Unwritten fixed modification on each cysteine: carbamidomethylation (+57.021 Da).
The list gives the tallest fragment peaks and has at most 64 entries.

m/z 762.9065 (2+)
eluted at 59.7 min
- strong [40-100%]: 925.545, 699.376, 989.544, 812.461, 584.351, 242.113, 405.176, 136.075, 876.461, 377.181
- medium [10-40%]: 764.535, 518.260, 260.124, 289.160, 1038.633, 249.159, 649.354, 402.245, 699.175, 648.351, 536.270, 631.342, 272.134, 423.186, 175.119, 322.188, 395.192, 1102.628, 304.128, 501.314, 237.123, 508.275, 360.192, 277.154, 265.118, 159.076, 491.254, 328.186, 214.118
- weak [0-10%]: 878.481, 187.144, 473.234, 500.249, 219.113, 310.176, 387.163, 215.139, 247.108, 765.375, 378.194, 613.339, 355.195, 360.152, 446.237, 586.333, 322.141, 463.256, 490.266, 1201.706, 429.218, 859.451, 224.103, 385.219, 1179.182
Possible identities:
* TGTYILIDM[Oxidation]VLNR [99%]
Modified residues: oxidation on M9; Molecular formula: C67H113N17O21S; Cleavages seen: 10 of 12; Residues the ladder does not order: T1-G2, I7-D8
Ion assignments:
175.119 → y1
289.160 → y2
402.245 → y3
501.314 → y4
648.351 → y5
876.461 → y7
989.544 → y8
1102.628 → y9
159.076 → b2
260.124 → b3
423.186 → b4
536.270 → b5
649.354 → b6
272.134 → y2-17
385.219 → y3-17
584.351 → y5-64
699.376 → y6-64
812.461 → y7-64
925.545 → y8-64
1038.633 → y9-64
242.113 → b3-18
405.176 → b4-18
518.260 → b5-18
631.342 → b6-18
859.451 → b8-18
395.192 → a4
508.275 → a5
237.123 → internal-TY-28
247.108 → internal-TY-18
249.159 → internal-YI-28
265.118 → internal-TY
277.154 → internal-YI
304.128 → internal-GTY-18
322.141 → internal-GTY
360.192 → internal-M[Oxidation]VL
136.075 → imm(Y)

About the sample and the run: Sample: Homo sapiens. For digestion, trypsin was used. Fragmentation technique: HCD.